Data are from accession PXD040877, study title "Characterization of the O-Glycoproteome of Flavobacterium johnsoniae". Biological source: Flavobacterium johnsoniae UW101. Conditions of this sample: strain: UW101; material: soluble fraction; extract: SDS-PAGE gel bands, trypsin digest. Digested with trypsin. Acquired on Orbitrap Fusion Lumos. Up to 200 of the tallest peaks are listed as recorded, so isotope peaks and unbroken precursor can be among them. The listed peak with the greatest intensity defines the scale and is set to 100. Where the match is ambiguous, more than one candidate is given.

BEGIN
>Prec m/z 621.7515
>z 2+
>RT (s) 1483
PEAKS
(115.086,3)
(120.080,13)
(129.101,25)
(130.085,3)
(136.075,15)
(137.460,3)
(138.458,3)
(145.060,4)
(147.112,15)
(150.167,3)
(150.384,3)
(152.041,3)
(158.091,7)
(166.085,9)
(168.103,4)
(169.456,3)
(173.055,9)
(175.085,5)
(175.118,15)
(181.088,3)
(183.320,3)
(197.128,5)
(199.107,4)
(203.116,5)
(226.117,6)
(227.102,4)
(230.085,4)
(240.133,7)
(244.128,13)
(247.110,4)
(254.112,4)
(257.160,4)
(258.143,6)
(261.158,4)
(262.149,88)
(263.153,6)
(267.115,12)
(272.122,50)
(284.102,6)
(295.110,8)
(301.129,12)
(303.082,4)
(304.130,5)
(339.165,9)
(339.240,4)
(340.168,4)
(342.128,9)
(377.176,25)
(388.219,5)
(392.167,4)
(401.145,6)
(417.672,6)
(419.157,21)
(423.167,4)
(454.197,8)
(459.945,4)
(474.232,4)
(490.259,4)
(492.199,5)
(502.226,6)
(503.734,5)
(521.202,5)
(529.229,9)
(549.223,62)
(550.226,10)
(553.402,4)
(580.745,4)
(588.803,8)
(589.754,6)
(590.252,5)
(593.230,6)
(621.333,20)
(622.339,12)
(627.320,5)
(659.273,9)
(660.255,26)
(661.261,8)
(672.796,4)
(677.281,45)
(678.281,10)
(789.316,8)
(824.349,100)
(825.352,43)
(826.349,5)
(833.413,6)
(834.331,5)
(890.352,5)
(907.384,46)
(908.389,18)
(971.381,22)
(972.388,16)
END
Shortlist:
- DGVM(+15.99)FQGDDSR (99%)
Molecular formula: C49H75N15O21S
Monoisotopic mass: 1241.4983 Da
Precursor error: -7.9 ppm
Explained intensity: 69%
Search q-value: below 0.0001
Species: Flavobacterium johnsoniae
Observed mass: 1241.488 Da
Residues whose order the peaks leave open: D1-G2
Marked peaks:
| m/z | ion |
|---|---|
| 175.118 | y1 |
| 262.149 | y2 |
| 377.176 | y3 |
| 492.199 | y4 |
| 549.223 | y5 |
| 677.281 | y6 |
| 824.349 | y7 |
| 971.381 | y8 |
| 173.055 | b2 |
| 272.122 | b3 |
| 419.157 | b4 |
| 158.091 | y1-NH3 |
| 659.273 | y6-H2O |
| 660.255 | y6-NH3 |
| 907.384 | y8-CH4SO |
| 254.112 | b3-H2O |
| 401.145 | b4-H2O |
| 502.226 | b5-CH4SO |
| 145.060 | a2 |
| 244.128 | a3 |
| 589.754 | prec-CH4SO 2+ |
| 247.110 | internal-VM(+15.99) |
| 267.115 | internal-M(+15.99)F-CO |
| 295.110 | internal-M(+15.99)F |
| 304.130 | internal-GVM(+15.99) |
| 423.167 | internal-M(+15.99)FQ |
| 120.080 | imm(F) |
| 263.153 | y2 isotope |
| 550.226 | y5 isotope |
| 590.252 | prec-CH4SO 2+ isotope |
| 661.261 | y6-NH3 isotope |
| 678.281 | y6 isotope |
| 825.352 | y7 isotope |
| 826.349 | y7 2nd isotope |
| 908.389 | y8-CH4SO isotope |
| 972.388 | y8 isotope |